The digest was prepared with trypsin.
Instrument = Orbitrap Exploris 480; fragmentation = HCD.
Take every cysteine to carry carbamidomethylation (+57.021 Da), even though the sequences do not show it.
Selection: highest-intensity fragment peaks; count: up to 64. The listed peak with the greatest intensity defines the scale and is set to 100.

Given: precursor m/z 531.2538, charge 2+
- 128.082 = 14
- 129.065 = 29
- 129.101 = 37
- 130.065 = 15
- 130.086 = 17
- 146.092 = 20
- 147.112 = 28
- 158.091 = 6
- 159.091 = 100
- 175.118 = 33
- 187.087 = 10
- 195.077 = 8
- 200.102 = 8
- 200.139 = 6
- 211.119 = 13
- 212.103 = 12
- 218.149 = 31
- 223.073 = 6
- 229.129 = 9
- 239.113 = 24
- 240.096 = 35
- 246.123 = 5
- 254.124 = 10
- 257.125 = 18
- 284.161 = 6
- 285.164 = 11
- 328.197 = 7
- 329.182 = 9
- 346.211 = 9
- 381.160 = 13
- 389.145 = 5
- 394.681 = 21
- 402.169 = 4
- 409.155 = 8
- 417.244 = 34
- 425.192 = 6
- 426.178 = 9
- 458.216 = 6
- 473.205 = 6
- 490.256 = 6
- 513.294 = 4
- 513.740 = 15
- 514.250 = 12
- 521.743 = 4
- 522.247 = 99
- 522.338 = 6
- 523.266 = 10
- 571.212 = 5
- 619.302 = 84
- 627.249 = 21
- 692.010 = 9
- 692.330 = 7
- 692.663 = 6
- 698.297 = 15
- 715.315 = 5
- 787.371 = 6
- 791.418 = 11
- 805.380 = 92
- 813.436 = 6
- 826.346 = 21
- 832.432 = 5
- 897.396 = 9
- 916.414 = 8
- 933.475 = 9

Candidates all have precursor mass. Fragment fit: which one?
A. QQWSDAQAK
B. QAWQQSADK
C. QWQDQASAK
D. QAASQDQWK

Which one? A, QQWSDAQAK. Matched b and y ion counts: 7 for A, 3 for B, 3 for C and 2 for D.

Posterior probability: 99%
Fragment assignments: [(159.09, "imm(W)"), (522.25, "prec-H2O++"), (805.38, "y7+"), (619.30, "y6+"), (129.10, "y1-H2O+"), (240.10, "b2-NH3+"), (417.24, "y4+"), (218.15, "y2+"), (147.11, "y1+"), (239.11, "b2-H2O+"), (627.25, "b5-H2O+"), (394.68, "y7-NH3++"), (826.35, "b7-H2O+"), (257.13, "b2+"), (130.09, "y1-NH3+"), (329.18, "y3-NH3+"), (346.21, "y3+"), (426.18, "b3-NH3+"), (229.13, "a2+"), (916.41, "y8-NH3+"), (200.10, "internal AQ"), (328.20, "y3-H2O+"), (787.37, "y7-H2O+"), (425.19, "b3-H2O+"), (458.22, "y8-H2O++"), (200.14, "y2-H2O+"), (389.15, "internal WSD")]